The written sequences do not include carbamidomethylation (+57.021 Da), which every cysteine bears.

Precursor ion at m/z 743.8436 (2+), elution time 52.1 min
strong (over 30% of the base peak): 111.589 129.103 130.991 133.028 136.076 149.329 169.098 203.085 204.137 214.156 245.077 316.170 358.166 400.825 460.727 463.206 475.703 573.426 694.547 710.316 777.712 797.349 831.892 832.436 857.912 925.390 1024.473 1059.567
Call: MAIM(ox)VQSPM(ox)FDGK - 99%
Mods: oxidation on M4 and oxidation on M9
Calculated monoisotopic mass: 1485.6666 Da
Explained intensity: 33%
Cleavages seen: 6 of 12
Organism: Homo sapiens
Residues the ladder does not order: M1-A2, V5-Q6, P8-D11, G12-K13
Peak annotations: 203.09 b2, 797.35 y7, 463.21 b4, 316.17 b3, 710.32 y6, 1024.47 y9, 129.10 y1-H2O, 204.14 y2

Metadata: Sampled organism(s): Homo sapiens. The proteins underwent trypsin digestion. The measurements used LTQ Orbitrap as the mass spectrometer and HCD for fragmentation.